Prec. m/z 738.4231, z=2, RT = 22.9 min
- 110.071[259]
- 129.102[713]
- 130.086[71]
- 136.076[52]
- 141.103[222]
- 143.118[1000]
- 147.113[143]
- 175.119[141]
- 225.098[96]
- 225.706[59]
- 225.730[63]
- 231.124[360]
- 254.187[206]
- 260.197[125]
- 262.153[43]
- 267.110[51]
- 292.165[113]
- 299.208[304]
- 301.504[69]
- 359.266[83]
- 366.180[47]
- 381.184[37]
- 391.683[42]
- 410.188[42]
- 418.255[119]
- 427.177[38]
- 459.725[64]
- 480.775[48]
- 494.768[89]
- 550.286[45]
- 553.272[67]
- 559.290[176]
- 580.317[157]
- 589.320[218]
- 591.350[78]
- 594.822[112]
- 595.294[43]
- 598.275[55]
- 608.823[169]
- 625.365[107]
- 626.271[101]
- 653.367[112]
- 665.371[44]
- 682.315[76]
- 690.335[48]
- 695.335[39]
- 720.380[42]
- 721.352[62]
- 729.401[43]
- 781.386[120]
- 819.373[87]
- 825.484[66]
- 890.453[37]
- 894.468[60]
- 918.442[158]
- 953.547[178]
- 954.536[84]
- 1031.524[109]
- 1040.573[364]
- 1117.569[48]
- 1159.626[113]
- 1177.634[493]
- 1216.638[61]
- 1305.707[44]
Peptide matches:
1. [+57.0215]-LKHSGASLHEVIK: fair, 80%
2. LK[+57.0215]HSGASLHEVIK: speculative, 5%
Positional isomers that this scan does not fully resolve.
From protein: Integration host factor (OGH68_06040, A0ABY6I266) | Protein's organism: Streptomyces peucetius | Observed mass: 1474.832 Da
Explained peaks for the first candidate: y1 = 147.113; y2 = 260.197; y3 = 359.266; y5 = 625.365; y7 = 825.484; y9 = 953.547; y10 = 1040.573; y11 = 1177.634; y11++ = 589.320; y12 = 1305.707; y12++ = 653.367; b2 = 299.208; b5 = 580.317; b9++ = 494.768; b10 = 1117.569; b10++ = 559.290; b11 = 1216.638; b11++ = 608.823; b12++ = 665.371; y1-H2O = 129.102; y1-NH3 = 130.086; y11-H2O = 1159.626; b3-H2O = 418.255; b7-H2O = 720.380; b7-NH3 = 721.352; b10-H2O++ = 550.286; a1 = 143.118; internal-HS = 225.098; internal-HE = 267.110; internal-HEV = 366.180; imm(H) = 110.071

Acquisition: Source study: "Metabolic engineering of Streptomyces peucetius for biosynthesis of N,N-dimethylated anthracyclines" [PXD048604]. Sample origin: Streptomyces peucetius subsp. caesius. Proteins were proteolysed with trypsin. Instrument: Q Exactive HF (fragmentation by HCD).